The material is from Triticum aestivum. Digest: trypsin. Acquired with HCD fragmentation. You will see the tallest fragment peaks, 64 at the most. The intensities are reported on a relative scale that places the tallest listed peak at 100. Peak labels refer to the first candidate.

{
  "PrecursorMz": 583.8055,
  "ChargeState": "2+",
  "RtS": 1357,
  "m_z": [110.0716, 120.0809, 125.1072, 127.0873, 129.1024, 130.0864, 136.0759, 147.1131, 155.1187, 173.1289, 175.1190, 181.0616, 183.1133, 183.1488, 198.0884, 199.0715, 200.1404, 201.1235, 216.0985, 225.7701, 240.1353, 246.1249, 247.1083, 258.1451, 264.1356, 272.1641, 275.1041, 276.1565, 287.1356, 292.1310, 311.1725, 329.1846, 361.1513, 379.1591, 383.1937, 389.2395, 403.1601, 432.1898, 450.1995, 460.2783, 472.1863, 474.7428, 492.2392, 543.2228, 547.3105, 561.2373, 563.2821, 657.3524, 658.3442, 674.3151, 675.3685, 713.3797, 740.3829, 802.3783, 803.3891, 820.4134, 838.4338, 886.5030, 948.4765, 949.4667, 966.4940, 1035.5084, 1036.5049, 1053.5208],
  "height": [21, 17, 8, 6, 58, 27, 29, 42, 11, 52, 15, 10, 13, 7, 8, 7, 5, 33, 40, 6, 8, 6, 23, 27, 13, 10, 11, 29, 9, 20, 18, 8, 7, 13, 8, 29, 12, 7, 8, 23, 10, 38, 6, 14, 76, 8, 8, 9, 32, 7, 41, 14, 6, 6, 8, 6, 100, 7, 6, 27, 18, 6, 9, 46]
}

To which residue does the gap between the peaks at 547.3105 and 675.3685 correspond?
A gap of 128.0580 fits glutamine (Q), residue mass 128.0586.

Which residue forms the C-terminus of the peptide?
It is lysine (K).

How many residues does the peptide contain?
It has 10 residues.

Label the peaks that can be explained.
y1 at 147.1131; y2 at 276.1565; y3 at 389.2395; y4 at 460.2783; y5 at 547.3105; y6 at 675.3685; y7 at 838.4338; y8 at 966.4940; y9 at 1053.5208; b2 at 201.1235; b3 at 329.1846; y1-H2O at 129.1024; y1-NH3 at 130.0864; y2-H2O at 258.1451; y6-H2O at 657.3524; y6-NH3 at 658.3442; y7-H2O at 820.4134; y8-H2O at 948.4765; y8-NH3 at 949.4667; y8-H2O++ at 474.7428; y9-H2O at 1035.5084; y9-NH3 at 1036.5049; b2-H2O at 183.1133; b3-H2O at 311.1725; a2 at 173.1289; int SQ-H2O at 198.0884; int SQ at 216.0985; int QY-CO at 264.1356; int QSA at 287.1356; int QY at 292.1310; int SQY-H2O at 361.1513; int SQY at 379.1591; int YQSA at 450.1995; Imm-Y at 136.0759

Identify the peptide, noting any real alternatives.
LSQYQSALEK (0.99)

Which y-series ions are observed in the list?
y1, y2, y3, y4, y5, y6, y7, y8 and y9.

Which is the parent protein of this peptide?
Eukaryotic translation initiation factor 3 subunit A (CFC21_033500, A0A9R1JKG7), residues 446 to 455 (not unique: other genes encoding it, 3).